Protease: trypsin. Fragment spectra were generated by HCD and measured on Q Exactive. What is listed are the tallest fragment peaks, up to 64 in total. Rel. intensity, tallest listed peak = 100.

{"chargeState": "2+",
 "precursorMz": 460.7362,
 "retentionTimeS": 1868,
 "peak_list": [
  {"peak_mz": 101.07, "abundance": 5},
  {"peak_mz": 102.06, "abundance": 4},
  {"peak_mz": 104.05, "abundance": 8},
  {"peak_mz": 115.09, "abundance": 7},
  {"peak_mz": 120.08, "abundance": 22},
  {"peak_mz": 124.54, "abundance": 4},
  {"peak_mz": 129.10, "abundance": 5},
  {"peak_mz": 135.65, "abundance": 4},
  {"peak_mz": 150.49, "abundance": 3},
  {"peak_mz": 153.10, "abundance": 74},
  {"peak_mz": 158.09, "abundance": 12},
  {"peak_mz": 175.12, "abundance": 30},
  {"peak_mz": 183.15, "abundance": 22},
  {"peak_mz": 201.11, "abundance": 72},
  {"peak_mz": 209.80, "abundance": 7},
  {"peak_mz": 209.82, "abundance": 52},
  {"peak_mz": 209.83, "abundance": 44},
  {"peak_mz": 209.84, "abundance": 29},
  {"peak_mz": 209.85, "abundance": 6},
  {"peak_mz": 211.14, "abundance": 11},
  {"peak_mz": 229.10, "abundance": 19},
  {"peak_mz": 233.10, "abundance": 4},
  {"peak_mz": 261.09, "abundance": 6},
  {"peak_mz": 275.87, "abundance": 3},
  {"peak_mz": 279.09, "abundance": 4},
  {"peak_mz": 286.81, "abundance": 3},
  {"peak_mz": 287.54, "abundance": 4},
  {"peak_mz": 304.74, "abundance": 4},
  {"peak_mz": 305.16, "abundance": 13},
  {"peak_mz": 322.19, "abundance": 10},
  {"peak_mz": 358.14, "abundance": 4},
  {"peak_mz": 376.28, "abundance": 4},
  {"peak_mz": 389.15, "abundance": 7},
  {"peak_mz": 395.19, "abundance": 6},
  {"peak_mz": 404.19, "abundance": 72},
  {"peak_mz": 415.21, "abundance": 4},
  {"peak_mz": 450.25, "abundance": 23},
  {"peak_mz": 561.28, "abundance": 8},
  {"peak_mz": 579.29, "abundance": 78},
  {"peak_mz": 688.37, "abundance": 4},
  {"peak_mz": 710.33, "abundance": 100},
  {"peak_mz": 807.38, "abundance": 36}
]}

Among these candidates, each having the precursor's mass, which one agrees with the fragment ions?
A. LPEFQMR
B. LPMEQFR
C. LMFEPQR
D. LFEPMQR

B: LPMEQFR. For the b and y ions, the match counts are 5 for A, 8 for B, 3 for C and 3 for D.

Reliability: 99%
Annotated peaks:
- immonium Q, 101.07
- immonium E, 102.06
- immonium M, 104.05
- immonium F, 120.08
- y1-NH3, 158.09
- y1, 175.12
- a2, 183.15
- int. PM-CO, 201.11
- b2, 211.14
- int. PM, 229.10
- int. ME-CO, 233.10
- int. ME, 261.09
- y2-NH3, 305.16
- y2, 322.19
- int. PME, 358.14
- int. MEQ, 389.15
- y6-H2O^2+, 395.19
- y6^2+, 404.19
- y3, 450.25
- y4-H2O, 561.28
- y4, 579.29
- y5, 710.33
- y6, 807.38